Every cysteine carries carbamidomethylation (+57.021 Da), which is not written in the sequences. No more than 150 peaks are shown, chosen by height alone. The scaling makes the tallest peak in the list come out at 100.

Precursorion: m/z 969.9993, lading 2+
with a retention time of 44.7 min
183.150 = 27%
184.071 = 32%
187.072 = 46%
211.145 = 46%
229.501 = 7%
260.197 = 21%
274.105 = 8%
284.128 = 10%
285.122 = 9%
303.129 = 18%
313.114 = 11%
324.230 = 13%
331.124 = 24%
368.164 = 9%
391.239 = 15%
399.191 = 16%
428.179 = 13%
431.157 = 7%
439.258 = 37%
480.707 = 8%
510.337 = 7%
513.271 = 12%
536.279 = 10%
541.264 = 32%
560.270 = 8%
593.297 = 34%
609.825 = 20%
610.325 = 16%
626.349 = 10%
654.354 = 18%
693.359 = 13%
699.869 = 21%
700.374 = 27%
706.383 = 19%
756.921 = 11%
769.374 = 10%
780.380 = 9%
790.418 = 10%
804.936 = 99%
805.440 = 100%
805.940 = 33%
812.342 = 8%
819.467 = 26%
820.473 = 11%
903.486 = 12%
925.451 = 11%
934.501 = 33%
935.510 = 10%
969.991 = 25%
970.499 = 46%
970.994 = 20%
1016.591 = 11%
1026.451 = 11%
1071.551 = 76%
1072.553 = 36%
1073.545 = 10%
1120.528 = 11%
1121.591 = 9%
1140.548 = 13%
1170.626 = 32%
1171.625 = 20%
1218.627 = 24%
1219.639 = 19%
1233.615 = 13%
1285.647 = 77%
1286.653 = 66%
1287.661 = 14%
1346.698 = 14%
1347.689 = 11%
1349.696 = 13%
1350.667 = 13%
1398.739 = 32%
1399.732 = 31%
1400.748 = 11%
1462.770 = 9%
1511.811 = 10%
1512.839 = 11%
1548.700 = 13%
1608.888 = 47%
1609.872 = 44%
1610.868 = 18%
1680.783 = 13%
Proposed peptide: GSGEPLIDVHDLISDMIK (99%)
Modifications: none; Chemical formula: C84H139N21O29S; Calculated monoisotopic mass: 1937.9768 Da; Matched intensity: 68%; Bond coverage: 12 of 17; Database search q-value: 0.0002; Measured neutral mass: 1937.984 Da
Assigned peaks:
260.197 y2
391.239 y3
593.297 y5
706.383 y6
819.467 y7
934.501 y8
1071.551 y9
536.279 y9^2
1170.626 y10
1285.647 y11
1398.739 y12
699.869 y12^2
1511.811 y13
804.936 y14^2
331.124 b4
428.179 b5
541.264 b6
654.354 b7
769.374 b8
1120.528 b11
1233.615 b12
1346.698 b13
184.071 b3-18
313.114 b4-18
303.129 a4
513.271 a6
626.349 a7
183.150 PL-28 internal
187.072 GE internal
211.145 PL internal
274.105 SGE internal
324.230 PLI internal
439.258 PLID internal
700.374 y12^2 M+1
805.440 y14^2 M+1
805.940 y14^2 M+2
820.473 y7 M+1
935.510 y8 M+1
1072.553 y9 M+1
1171.625 y10 M+1
1286.653 y11 M+1
1287.661 y11 M+2
1399.732 y12 M+1

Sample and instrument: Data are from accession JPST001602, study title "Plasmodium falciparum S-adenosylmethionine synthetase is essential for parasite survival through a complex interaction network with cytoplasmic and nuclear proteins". Sample details: organism: Plasmodium falciparum; strain: NF54; extract: streptavidin pull-down of biotinylated proteins; method: nanoLC-MS/MS Orbitrap Exploris 480 DDA positive mode. Protease used: trypsin. Fragmentation used: HCD.